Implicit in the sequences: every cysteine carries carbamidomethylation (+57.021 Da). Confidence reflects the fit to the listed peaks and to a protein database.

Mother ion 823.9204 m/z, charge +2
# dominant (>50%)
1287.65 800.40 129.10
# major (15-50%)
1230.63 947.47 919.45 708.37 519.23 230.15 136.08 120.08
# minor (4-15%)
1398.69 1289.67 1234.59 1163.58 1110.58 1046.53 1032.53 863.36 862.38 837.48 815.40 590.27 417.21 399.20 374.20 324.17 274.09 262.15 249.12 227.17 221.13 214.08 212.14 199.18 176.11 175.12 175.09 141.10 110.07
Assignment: (+43.01)-STKGPSVFPLAPCSR
Reliability: very strong, 99%
Also possible: none
PTMs: carbamylation on the N-terminus; Elemental formula: C71H115N21O22S; Bond coverage: 10 of 14; Neutral mass: 1645.826 Da
Annotation:
  175.12 y1
  262.15 y2
  519.23 y4
  590.27 y5
  800.40 y7
  947.47 y8
  1046.53 y9
  1230.63 y11
  1287.65 y12
  708.37 y13++
  417.21 b4
  214.08 b2-H2O
  399.20 b4-H2O
  1110.58 b11-H2O
  815.40 prec-NH3++
  212.14 int(TK-H2O)
  230.15 int(TK)
  120.08 F immonium

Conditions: Origin (species): Homo sapiens. Recorded for this sample: material: urine; clinical group: healthy; extract: protein fraction (ultrafiltration retentate, digested); fraction: fraction 3-5; method: LC-MS/MS, Q Exactive. Ions fragmented via HCD.